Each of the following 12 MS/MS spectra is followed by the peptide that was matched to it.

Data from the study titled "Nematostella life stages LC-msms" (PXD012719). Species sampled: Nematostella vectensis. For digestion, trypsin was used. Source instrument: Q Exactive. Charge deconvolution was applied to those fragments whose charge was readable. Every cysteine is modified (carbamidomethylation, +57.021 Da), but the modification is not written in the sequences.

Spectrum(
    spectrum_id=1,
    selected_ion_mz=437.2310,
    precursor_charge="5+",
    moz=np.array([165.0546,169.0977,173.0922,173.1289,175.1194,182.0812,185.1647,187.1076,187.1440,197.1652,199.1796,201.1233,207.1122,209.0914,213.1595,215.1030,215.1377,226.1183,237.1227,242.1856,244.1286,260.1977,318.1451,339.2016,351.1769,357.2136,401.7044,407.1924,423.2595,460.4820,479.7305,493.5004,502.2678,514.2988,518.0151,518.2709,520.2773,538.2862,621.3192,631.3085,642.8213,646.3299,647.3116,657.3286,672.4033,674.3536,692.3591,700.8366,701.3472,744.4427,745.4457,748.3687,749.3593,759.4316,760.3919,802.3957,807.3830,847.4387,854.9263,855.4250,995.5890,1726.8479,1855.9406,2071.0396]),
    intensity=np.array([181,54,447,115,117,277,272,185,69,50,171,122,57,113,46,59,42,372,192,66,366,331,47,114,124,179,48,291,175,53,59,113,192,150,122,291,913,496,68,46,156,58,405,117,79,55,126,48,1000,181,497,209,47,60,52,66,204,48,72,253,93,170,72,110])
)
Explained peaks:
  260.1977 y2 +LK
  748.3687 y6
  847.4387 y7 +V
  642.8213 y11++
  807.3830 y14++ +DVD
  1726.8479 y15 +I
  657.3286 y17+++ +DK
  213.1595 b2 +LV
  518.2709 b9++
  242.1856 y2-H2O
  854.9263 y15-H2O++
  855.4250 y15-NH3++
  185.1647 a2
Peptide call: LVDKIDVDHDGKVTEEELK
ID confidence: good, 90%
Calculated mass: 2181.1165 Da | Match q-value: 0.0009 | Taxon: Nematostella vectensis | Measured neutral mass: 2181.119 Da

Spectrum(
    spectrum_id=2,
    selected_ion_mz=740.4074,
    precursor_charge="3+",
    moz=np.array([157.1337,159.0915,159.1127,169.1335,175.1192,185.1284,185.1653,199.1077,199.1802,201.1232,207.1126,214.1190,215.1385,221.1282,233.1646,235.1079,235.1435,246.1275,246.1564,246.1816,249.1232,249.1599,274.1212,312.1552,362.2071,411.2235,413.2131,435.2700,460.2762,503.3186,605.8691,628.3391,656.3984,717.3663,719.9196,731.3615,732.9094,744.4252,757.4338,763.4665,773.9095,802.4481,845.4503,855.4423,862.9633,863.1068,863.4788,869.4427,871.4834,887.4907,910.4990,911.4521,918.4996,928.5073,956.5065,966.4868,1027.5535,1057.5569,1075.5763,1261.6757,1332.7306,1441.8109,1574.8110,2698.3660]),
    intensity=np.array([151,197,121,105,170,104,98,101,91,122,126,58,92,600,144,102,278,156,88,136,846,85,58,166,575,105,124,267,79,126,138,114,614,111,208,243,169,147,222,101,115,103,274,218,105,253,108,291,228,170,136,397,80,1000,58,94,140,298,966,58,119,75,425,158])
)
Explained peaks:
  246.1816 y2 +VK
  460.2762 y4 +DV
  656.3984 y6 +PV
  871.4834 y8 +NT
  928.5073 y9 +G
  1075.5763 y10 +F
  1261.6757 y12 +SV
  1332.7306 y13 +A
  249.1232 b2 +TF
  362.2071 b3 +L
  887.4907 b10
  910.4990 y9-H2O
  1057.5569 y10-H2O
  1027.5535 b12-H2O
  221.1282 a2
  199.1077 TP internal
  214.1190 GGV internal
  312.1552 PVD internal
  411.2235 PVDV internal
Peptide call: TFLIGGVAGAASVFGNTPVDVVK
ID confidence: firm, 99%
Calculated mass: 2218.1998 Da | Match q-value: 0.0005 | Taxon: Nematostella vectensis | Measured neutral mass: 2218.200 Da

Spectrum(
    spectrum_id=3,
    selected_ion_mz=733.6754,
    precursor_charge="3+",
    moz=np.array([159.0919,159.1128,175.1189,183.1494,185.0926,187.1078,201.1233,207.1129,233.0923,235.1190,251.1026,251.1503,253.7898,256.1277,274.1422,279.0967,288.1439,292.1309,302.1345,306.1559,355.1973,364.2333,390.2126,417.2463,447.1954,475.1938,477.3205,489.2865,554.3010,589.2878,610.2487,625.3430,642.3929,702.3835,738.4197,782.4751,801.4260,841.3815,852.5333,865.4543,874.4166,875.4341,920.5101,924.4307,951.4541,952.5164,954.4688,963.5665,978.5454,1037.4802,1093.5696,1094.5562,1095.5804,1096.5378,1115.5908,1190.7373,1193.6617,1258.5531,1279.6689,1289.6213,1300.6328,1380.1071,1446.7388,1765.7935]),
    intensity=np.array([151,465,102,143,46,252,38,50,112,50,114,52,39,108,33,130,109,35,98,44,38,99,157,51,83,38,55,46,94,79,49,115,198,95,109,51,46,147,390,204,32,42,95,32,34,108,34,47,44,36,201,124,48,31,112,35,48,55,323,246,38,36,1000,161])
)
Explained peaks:
  417.2463 y4
  554.3010 y5 +H
  625.3430 y6 +A
  738.4197 y7 +I
  952.5164 y9 +DV
  1115.5908 y10 +Y
  1446.7388 y13 +PSF
  279.0967 b2 +YD
  251.1026 a2
  610.2487 PSFYD internal
  159.0919 imm. W
Peptide call: YDSGSGWPSFYDVIAHGNVK
ID confidence: good, 90%
Calculated mass: 2198.0069 Da | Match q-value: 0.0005 | Taxon: Nematostella vectensis | Measured neutral mass: 2198.004 Da

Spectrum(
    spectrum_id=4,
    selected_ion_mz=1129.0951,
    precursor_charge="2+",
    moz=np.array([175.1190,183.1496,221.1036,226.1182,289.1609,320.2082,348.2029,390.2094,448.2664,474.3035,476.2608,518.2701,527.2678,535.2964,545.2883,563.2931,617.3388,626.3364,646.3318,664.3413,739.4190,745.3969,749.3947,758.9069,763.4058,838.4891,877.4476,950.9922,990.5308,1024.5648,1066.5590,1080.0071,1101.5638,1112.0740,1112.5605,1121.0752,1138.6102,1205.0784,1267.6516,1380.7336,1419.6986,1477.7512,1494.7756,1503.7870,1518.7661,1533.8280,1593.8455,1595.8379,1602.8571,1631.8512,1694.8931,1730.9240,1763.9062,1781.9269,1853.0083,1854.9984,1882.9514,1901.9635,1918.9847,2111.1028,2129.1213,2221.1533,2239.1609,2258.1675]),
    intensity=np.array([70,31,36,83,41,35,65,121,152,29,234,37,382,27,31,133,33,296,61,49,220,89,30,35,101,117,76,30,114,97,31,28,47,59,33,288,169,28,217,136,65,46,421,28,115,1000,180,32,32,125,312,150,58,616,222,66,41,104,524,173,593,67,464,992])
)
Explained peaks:
  175.1190 y1 +R
  289.1609 y2 +N
  390.2094 y3 +T
  527.2678 y4 +H
  626.3364 y5 +V
  739.4190 y6 +I
  838.4891 y7 +V
  1024.5648 y8 +W
  1138.6102 y9 +N
  1267.6516 y10 +E
  1380.7336 y11 +L
  1494.7756 y12 +N
  1593.8455 y13 +V
  1694.8931 y14 +T
  1781.9269 y15 +S
  1918.9847 y16 +H
  2129.1213 y18 +PL
  226.1182 b3 +GAP
  476.2608 b5 +LH
  563.2931 b6 +S
  664.3413 b7 +T
  763.4058 b8 +V
  877.4476 b9 +N
  990.5308 b10 +L
  1419.6986 b13 +ENW
  1518.7661 b14 +V
  1631.8512 b15 +I
  1730.9240 b16 +V
  1477.7512 y12-NH3
  1763.9062 y15-H2O
  1901.9635 y16-NH3
  950.9922 y16-H2O++
  2111.1028 y18-H2O
  646.3318 b7-H2O
  745.3969 b8-H2O
  1101.5638 b11-H2O
  448.2664 a5
  535.2964 a6
  348.2029 PLH internal
Peptide call: GAPLHSTVNLENWVIVHTNR
ID confidence: firm, 99%
Calculated mass: 2256.1763 Da | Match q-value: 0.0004 | Measured neutral mass: 2256.176 Da

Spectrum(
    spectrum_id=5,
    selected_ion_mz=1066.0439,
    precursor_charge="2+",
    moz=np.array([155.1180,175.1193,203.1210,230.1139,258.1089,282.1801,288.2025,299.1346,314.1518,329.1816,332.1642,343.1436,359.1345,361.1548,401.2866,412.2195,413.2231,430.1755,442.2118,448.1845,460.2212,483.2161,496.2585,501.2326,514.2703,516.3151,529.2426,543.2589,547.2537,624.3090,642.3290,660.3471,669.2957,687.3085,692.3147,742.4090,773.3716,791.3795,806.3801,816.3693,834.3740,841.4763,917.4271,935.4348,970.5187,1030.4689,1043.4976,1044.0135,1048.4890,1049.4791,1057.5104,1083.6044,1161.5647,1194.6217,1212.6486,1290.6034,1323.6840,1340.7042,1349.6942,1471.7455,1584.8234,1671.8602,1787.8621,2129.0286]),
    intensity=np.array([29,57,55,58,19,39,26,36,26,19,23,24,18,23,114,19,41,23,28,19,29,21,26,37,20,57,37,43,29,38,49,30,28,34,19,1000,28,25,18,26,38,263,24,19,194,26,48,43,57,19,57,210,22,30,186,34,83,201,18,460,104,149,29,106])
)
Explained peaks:
  175.1193 y1 +R
  288.2025 y2 +I
  401.2866 y3 +L
  516.3151 y4 +D
  742.4090 y6 +PE
  841.4763 y7 +V
  970.5187 y8 +E
  1083.6044 y9 +L
  1212.6486 y10 +E
  1340.7042 y11 +Q
  1471.7455 y12 +M
  1584.8234 y13 +I
  1671.8602 y14 +S
  332.1642 b3 +VMT
  460.2212 b4 +Q
  547.2537 b5 +S
  791.3795 b7 +IM
  1048.4890 b9 +QE
  1161.5647 b10 +L
  1290.6034 b11 +E
  1323.6840 y11-NH3
  314.1518 b3-H2O
  442.2118 b4-H2O
  529.2426 b5-H2O
  642.3290 b6-H2O
  773.3716 b7-H2O
  1030.4689 b9-H2O
  203.1210 a2
  230.1139 TQ internal
  258.1089 QE internal
  329.1816 QSI internal
  343.1436 MTQ-H2O internal
  361.1548 MTQ internal
  448.1845 MTQS internal
Peptide call: VMTQSIMQELEVPEDLIR
ID confidence: firm, 99%
Calculated mass: 2130.0701 Da | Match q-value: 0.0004 | Taxon: Nematostella vectensis | Measured neutral mass: 2130.073 Da

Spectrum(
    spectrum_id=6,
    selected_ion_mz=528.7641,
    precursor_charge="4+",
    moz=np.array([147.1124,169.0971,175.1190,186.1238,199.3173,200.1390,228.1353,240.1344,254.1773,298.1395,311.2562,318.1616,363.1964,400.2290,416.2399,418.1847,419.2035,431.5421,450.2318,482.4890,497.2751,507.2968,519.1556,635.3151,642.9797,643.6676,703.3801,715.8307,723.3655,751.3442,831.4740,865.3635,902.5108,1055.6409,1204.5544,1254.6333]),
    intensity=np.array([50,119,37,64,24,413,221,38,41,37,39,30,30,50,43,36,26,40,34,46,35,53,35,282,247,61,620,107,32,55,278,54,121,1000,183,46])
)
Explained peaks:
  175.1190 y1 +R
  635.3151 y5
  318.1616 y5++
  865.3635 y7 +DD
  1204.5544 y10 +PNK
  715.8307 y12++ +PE
  751.3442 y13++ +A
  642.9797 y17+++
  482.4890 y17++++
  186.1238 b2 +GK
  228.1353 b7+++
  169.0971 b2-NH3
  298.1395 PAE internal
  497.2751 PAEKA internal
Peptide call: GKPAEKAPEPNKDDPEYAR
ID confidence: good, 90%
Calculated mass: 2111.0283 Da | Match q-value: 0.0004 | Taxon: Nematostella vectensis | Measured neutral mass: 2111.027 Da

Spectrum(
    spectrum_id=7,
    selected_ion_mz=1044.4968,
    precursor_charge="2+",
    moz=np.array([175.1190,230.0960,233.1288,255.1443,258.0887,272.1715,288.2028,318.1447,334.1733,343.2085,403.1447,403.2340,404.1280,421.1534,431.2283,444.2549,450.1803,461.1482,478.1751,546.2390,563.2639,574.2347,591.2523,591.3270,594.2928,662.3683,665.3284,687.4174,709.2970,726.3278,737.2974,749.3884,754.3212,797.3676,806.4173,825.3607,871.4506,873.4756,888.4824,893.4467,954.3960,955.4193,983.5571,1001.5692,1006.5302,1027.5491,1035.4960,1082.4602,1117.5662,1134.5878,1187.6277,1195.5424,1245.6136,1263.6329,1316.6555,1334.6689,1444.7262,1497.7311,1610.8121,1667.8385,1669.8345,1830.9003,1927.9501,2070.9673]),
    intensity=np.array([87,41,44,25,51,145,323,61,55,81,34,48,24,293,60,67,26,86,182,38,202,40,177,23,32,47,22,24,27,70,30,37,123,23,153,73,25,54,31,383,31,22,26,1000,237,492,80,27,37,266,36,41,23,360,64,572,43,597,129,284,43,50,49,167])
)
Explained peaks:
  175.1190 y1 +R
  272.1715 y2 +P
  343.2085 y3 +A
  444.2549 y4 +T
  591.3270 y5 +F
  749.3884 y7 +SA
  806.4173 y8 +G
  893.4467 y9 +S
  1006.5302 y10 +L
  1134.5878 y11 +Q
  1263.6329 y12 +E
  1334.6689 y13 +A
  1497.7311 y14 +Y
  1610.8121 y15 +L
  1667.8385 y16 +G
  1830.9003 y17 +Y
  1927.9501 y18 +P
  258.0887 b2 +CP
  421.1534 b3 +Y
  478.1751 b4 +G
  754.3212 b6 +LY
  825.3607 b7 +A
  954.3960 b8 +E
  1082.4602 b9 +Q
  1195.5424 b10 +L
  255.1443 y2-NH3
  1117.5662 y11-NH3
  1245.6136 y12-H2O
  1316.6555 y13-H2O
  403.1447 b3-H2O
  230.0960 a2
  450.1803 a4
  726.3278 a6
  797.3676 a7
  1035.4960 precursor-H2O++
  318.1447 PYG internal
  334.1733 YGL internal
  431.2283 PYGL internal
  594.2928 PYGLY internal
  665.3284 PYGLYA internal
Peptide call: CPYGLYAEQLSGSAFTAPR
ID confidence: firm, 99%
Calculated mass: 2086.9782 Da | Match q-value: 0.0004 | Taxon: Nematostella vectensis | Measured neutral mass: 2086.979 Da

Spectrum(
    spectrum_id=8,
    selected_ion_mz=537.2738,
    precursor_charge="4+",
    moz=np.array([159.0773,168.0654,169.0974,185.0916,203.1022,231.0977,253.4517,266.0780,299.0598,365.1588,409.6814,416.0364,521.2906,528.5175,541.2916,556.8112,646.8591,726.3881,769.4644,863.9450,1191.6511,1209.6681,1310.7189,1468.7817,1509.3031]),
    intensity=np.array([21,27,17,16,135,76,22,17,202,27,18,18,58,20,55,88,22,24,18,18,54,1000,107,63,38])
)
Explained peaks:
  769.4644 y7
  521.2906 y10++ +ANS
  556.8112 y11++ +A
  1209.6681 y12 +P
  1310.7189 y13 +T
  1468.7817 y15 +SA
  231.0977 b2 +TE
  1191.6511 y12-H2O
  646.8591 y13-H2O++
  726.3881 y15-NH3++
  203.1022 a2
  159.0773 SA internal
  169.0974 PA internal
  185.0916 PS internal
Peptide call: TESASTTSATPAANSGPSKRPK
ID confidence: good, 90%
Calculated mass: 2145.0662 Da | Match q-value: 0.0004 | Taxon: Nematostella vectensis | Measured neutral mass: 2145.066 Da

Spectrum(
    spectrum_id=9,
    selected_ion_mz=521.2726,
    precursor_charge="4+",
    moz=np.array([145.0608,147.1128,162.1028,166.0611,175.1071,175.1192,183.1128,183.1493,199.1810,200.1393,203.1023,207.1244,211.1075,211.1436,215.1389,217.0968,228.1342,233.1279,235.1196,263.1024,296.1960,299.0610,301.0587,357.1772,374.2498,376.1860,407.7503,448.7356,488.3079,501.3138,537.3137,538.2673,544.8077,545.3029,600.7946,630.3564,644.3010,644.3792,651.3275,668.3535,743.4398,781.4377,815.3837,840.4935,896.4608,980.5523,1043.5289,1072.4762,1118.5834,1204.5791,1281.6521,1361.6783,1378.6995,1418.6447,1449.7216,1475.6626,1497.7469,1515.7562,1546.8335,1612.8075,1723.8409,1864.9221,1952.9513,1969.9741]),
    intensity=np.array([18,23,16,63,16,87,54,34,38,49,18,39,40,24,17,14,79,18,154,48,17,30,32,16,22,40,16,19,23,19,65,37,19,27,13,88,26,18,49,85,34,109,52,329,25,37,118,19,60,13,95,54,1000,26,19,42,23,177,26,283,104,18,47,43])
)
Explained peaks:
  175.1192 y1 +R
  1118.5834 y9
  1281.6521 y10 +Y
  1378.6995 y11 +P
  1515.7562 y12 +H
  1612.8075 y13 +P
  228.1342 b2 +LN
  1361.6783 y11-NH3
  1723.8409 y14-H2O
  211.1075 b2-NH3
  200.1393 a2
  183.1493 PL-CO internal
  207.1244 PH-CO internal
  211.1436 PL internal
  235.1196 PH internal
  357.1772 NLE internal
Peptide call: LNLEPHPYGGYYRPLHR
ID confidence: good, 90%
Calculated mass: 2081.0595 Da | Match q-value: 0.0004 | Taxon: Nematostella vectensis | Measured neutral mass: 2081.061 Da

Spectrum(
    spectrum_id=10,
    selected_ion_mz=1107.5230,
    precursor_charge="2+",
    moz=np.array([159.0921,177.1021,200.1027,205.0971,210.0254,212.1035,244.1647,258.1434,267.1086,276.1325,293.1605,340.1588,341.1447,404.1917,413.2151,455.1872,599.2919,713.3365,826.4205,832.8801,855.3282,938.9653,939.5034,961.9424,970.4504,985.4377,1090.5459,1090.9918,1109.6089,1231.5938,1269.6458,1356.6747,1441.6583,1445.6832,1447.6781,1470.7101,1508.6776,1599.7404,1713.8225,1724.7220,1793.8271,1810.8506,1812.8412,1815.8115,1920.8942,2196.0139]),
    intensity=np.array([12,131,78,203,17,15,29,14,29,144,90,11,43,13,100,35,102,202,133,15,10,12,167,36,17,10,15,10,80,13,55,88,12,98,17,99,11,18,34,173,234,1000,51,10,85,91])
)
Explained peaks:
  413.2151 y3 +HEK
  599.2919 y4 +W
  713.3365 y5 +N
  826.4205 y6 +L
  939.5034 y7 +L
  1109.6089 y9 +GI
  1269.6458 y10 +C
  1356.6747 y11 +S
  1470.7101 y12 +N
  1599.7404 y13 +E
  1810.8506 y15 +PN
  205.0971 b2 +GF
  276.1325 b3 +A
  404.1917 b4 +Q
  258.1434 y2-H2O
  1793.8271 y15-NH3
  1920.8942 b17-H2O
  177.1021 a2
  200.1027 AQ internal
  212.1035 PN internal
  267.1086 HE internal
  340.1588 QPN internal
  341.1447 PNE internal
  455.1872 PNEN internal
  159.0921 imm. W
Peptide call: GFAQPNENSCGILLNWHEK
ID confidence: firm, 99%
Calculated mass: 2213.0324 Da | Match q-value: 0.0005 | Taxon: Nematostella vectensis | Measured neutral mass: 2213.031 Da

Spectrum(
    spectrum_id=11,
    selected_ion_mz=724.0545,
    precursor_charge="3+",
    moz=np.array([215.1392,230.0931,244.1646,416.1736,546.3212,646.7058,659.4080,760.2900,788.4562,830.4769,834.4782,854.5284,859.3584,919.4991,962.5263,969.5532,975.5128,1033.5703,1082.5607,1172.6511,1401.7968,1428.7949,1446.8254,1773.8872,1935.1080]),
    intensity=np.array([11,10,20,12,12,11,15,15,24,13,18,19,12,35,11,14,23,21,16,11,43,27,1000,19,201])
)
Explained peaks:
  546.3212 y5
  659.4080 y6 +L
  788.4562 y7 +E
  919.4991 y8 +M
  1082.5607 y9 +Y
  975.5128 b9
Peptide call: LKELASAFDIYMELTANLK
ID confidence: good, 90%
Calculated mass: 2169.1391 Da | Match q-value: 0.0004 | Taxon: Nematostella vectensis | Measured neutral mass: 2169.142 Da

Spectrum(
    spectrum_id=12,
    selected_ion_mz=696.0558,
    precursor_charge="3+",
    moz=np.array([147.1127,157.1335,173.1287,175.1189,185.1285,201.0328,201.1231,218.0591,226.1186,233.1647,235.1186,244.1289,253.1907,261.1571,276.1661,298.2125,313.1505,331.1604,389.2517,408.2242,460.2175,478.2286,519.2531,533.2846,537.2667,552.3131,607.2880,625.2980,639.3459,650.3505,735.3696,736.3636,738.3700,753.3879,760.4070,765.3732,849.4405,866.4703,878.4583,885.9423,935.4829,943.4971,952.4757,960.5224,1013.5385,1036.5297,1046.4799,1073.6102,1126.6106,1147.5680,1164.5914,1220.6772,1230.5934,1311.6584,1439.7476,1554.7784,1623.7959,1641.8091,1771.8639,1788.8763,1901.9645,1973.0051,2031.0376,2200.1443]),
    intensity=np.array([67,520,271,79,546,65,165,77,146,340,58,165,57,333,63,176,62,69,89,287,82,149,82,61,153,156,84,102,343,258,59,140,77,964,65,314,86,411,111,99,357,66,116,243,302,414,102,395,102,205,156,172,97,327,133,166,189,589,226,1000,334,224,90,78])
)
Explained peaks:
  175.1189 y1 +R
  276.1661 y2 +T
  389.2517 y3 +I
  552.3131 y4 +Y
  639.3459 y5 +S
  753.3879 y6 +N
  866.4703 y7 +I
  1013.5385 y8 +F
  201.1231 b2 +SL
  960.5224 b9
  1073.6102 b10 +L
  1220.6772 b11 +F
  736.3636 y6-NH3
  878.4583 y15-NH3++
  943.4971 b9-NH3
  173.1287 a2
  298.2125 LAL internal
  478.2286 INSY internal
  533.2846 PHNLA internal
Peptide call: SLLNPHNLALFINSYITR
ID confidence: firm, 99%
Calculated mass: 2085.1371 Da | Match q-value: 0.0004 | Taxon: Nematostella vectensis | Measured neutral mass: 2085.146 Da